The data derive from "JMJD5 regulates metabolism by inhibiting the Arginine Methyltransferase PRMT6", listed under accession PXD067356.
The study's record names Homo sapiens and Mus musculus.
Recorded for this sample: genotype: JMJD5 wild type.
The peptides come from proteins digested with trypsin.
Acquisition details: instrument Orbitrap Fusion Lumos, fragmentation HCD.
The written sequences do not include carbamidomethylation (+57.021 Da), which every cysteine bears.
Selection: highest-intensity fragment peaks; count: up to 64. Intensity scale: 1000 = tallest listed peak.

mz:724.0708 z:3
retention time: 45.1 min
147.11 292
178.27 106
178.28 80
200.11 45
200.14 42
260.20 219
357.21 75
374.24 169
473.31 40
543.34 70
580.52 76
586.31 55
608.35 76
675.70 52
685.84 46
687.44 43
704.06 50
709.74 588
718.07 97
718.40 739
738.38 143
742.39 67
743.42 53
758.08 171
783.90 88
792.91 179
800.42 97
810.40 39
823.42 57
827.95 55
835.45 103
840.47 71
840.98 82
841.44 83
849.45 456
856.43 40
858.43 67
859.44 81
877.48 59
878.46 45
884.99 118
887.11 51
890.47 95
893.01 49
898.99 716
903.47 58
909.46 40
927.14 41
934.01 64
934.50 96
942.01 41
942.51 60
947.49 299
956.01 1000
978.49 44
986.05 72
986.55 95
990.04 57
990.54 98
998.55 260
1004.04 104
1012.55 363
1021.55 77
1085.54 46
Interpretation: [+43.0058]-RWSIVSSPEREITLVNLK
ID confidence: weak
Other contenders: none found
Observed mass: 2169.191 Da
Annotation: y1 147.11, b1 200.11, y2 260.20, y3-NH3 357.21, y3 374.24, y4 473.31, y9++ 543.34, b4 586.31, b11++ 685.84, y6 687.44, parent-H2O+++ 718.07, parent-NH3+++ 718.40, b12++ 742.39, y13++ 743.42, b13-H2O++ 783.90, b13++ 792.91, y15-NH3++ 840.98, b7-H2O 841.44, b14++ 849.45, b7 859.44, b15-NH3++ 890.47, y16++ 893.01, b15++ 898.99, b16-NH3++ 947.49, b16++ 956.01, y17++ 986.05, y17++ isotope 986.55, b17-NH3++ 1004.04, b17++ 1012.55, b9 1085.54